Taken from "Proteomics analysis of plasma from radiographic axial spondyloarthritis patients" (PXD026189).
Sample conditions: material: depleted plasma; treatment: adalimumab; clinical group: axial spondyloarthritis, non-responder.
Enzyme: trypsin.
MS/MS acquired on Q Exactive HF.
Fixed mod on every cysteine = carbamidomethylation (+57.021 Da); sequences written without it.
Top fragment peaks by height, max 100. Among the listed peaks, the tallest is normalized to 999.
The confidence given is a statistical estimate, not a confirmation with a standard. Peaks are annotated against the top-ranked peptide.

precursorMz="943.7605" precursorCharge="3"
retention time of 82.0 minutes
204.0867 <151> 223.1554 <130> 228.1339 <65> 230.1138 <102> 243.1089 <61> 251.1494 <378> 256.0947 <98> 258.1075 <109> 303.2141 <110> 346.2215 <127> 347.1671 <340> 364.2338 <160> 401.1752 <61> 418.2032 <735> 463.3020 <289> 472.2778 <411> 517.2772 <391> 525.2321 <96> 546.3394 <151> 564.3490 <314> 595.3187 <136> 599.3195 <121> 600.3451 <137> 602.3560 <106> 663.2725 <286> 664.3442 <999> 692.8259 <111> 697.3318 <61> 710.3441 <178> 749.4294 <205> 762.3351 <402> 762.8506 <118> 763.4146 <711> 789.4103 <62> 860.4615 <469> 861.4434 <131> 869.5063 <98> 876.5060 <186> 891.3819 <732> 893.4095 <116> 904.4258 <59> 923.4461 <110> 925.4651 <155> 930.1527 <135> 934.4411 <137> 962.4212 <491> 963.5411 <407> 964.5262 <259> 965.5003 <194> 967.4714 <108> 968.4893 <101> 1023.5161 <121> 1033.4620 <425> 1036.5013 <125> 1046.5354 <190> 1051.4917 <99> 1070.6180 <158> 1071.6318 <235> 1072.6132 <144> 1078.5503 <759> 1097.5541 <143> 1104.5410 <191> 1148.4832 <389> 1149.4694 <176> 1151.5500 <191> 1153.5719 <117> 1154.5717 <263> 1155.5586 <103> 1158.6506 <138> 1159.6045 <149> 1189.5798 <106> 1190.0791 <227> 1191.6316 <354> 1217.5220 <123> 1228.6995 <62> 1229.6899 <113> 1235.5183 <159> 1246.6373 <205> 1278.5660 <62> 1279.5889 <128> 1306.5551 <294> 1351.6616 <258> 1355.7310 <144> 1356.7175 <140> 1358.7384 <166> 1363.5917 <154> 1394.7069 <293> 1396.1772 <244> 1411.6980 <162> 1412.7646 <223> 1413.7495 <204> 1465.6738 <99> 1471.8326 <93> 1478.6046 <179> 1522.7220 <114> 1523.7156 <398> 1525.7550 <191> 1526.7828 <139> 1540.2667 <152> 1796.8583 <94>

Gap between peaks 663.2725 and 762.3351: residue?
A gap of 99.0626 fits valine (V), residue mass 99.0684.

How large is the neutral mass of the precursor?
The calculation (m/z − 1.00728) × 3 returns 2828.260 Da.

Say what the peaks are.
347.1671	y(3) +GDR
418.2032	y(4) +A
517.2772	y(5) +V
664.3442	y(6) +F
763.4146	y(7) +V
876.5060	y(8) +L
963.5411	y(9) +S
1078.5503	y(10) +D
1191.6316	y(11) +L
1351.6616	y(12) +C
1523.7156	y(14) +GN(deam)
934.4411	y(18)^2
401.1752	b(3) +RED
663.2725	b(5) +FD
762.3351	b(6) +V
891.3819	b(7) +E
962.4212	b(8) +A
1033.4620	b(9) +A
1148.4832	b(10) +D
1235.5183	b(11) +S
1306.5551	b(12) +A
1363.5917	b(13) +G
1478.6046	b(14) +N(deam)
1217.5220	b(11)-18
1278.5660	a(12)
228.1339	int. VAG
258.1075	int. AAD

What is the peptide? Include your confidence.
  REDFDVEAADSAGN(deam)CLDSLVFVAGDR (98%)

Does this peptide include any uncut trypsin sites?
1, namely after R1.

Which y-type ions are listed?
y3, y4, y5, y6, y7, y8, y9, y10, y11, y12, y14 and y18.